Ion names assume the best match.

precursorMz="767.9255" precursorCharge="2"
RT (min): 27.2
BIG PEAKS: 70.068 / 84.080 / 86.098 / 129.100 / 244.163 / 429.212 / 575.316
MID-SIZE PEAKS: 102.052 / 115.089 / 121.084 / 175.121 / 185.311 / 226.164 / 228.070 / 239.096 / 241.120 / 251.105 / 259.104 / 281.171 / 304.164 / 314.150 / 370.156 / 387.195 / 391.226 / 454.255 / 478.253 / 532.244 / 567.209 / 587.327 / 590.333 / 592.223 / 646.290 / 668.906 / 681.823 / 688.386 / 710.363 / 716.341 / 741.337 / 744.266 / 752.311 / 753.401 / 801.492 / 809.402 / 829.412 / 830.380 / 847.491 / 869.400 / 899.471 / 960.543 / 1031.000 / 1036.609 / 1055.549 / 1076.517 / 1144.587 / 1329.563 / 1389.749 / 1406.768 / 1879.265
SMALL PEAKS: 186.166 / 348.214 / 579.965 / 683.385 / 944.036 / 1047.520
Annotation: y2 +PK (244.163), y3 +F (391.226), y4 +S (478.253), y5 +P (575.316), y6 +L (688.386), y7 +L (801.492), y12 (1406.768), b3 +KEE (387.195), b8 (960.543), b10 +PS (1144.587), y1-H2O (129.100), y12-NH3 (1389.749), b2-NH3 (241.120), b3-NH3 (370.156), b6-H2O (716.341), b7-H2O (829.412), internal PSFP (429.212), P immonium (70.068), K-NH3 immonium (84.080), L/I immonium (86.098), E immonium (102.052)
Plausible peptides:
  KEELSFLLPSFPK, high, 99%
Modifications: none
Molecular formula: C74H115N15O20
Error: -5.1 ppm
Share of listed intensity explained: 48%
Cleavages seen: 8 of 12
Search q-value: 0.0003
Protein: ATP-dependent 6-phosphofructokinase (LOC724724, A0A7M7MPG4)
Position in protein: 19-31
Species: Apis mellifera
Observed mass: 1533.836 Da
Order not shown by the fragments: L4-F6, P12-K13

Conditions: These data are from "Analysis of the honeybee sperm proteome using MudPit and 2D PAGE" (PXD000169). Organism of origin: Apis mellifera. Sample conditions: material: sperm; time: adult male, 2-3 weeks after emergence; method: MudPIT, strong cation exchange then C18, Agilent QTOF. Peptides were generated by digestion with trypsin.